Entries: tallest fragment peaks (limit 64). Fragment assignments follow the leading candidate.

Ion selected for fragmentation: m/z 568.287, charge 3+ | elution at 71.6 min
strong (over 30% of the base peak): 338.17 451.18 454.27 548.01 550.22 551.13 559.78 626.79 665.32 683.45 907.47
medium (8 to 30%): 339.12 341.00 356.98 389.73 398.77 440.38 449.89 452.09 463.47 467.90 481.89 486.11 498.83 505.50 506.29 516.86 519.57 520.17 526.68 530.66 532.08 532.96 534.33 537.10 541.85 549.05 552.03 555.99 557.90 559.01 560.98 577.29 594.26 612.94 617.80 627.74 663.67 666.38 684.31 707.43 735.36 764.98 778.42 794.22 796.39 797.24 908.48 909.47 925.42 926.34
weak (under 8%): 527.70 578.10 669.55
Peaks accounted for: 338.17: y2 +YR, 451.18: y3 +L, 550.22: y4 +V, 665.32: y5 +D, 796.39: y6 +M, 925.42: y7 +E, 463.47: y7++, 498.83: y8++ +A, 669.55: y11++ +DIL, 594.26: b5, 707.43: b6 +L, 778.42: b7 +A, 389.73: b7++, 907.47: b8 +E, 454.27: b8++, 626.79: b11++ +MDV, 683.45: b12++ +L, 764.98: b13++ +Y, 452.09: y3 iso1, 666.38: y5 iso1, 797.24: y6 iso1, 926.34: y7 iso1
Top hit: IDHDILAEMDVLYR
Reliability: 99%
Modifications: none
Calculated monoisotopic mass: 1701.8396 Da
Cleavages seen: 10 of 13
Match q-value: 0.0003

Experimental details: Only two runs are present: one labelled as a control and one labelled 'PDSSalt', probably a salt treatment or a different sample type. Digestion protease: trypsin. Note that fragmentation was by CID. Low-resolution MS/MS; allow 0.5 m/z on fragment masses.